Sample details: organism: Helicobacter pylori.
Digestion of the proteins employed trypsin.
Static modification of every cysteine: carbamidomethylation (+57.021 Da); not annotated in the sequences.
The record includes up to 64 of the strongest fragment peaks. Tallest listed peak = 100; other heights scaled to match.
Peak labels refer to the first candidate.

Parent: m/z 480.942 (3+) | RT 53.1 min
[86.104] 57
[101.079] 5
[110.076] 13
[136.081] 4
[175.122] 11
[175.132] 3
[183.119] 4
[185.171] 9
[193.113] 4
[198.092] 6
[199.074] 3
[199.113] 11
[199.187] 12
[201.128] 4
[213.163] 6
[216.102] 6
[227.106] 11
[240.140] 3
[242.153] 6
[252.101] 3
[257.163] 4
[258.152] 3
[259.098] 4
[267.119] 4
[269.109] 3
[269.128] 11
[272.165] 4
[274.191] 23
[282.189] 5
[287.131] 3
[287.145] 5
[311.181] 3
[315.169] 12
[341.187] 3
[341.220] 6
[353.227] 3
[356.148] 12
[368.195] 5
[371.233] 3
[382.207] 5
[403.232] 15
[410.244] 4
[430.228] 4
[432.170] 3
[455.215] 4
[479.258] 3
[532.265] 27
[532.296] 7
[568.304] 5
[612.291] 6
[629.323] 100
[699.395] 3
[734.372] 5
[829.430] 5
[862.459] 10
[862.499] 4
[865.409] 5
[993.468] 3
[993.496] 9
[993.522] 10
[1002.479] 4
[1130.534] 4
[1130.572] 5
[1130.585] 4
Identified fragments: 175.122 (y1), 274.191 (y2), 403.232 (y3), 532.265 (y4), 629.323 (y5), 315.169 (y5++), 829.430 (y7), 213.163 (b2), 341.220 (b3), 699.395 (b7), 257.163 (y2-NH3), 193.113 (y3-H2O++), 612.291 (y5-NH3), 410.244 (b4-H2O), 185.171 (a2), 198.092 (QS-H2O internal), 199.113 (PE-CO internal), 201.128 (IS internal), 216.102 (QS internal), 227.106 (PE internal), 242.153 (IQ internal), 259.098 (EE internal), 272.165 (SAI internal), 356.148 (PEE internal), 455.215 (PEEV internal)
Rank 1: VIQSAISIPEEVR [99%]
Molecular formula: C63H109N17O21; Intensity explained: 55%; Backbone bonds with an ion: 9 of 12; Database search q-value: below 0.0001; Protein match: Translation initiation factor IF-2 (infB, A0AAE7P8D2); Position in protein: 369-381; Protein's organism: Helicobacter pylori; Measured neutral mass: 1439.804 Da; Residues whose order the peaks leave open: V1-I2, S4-I6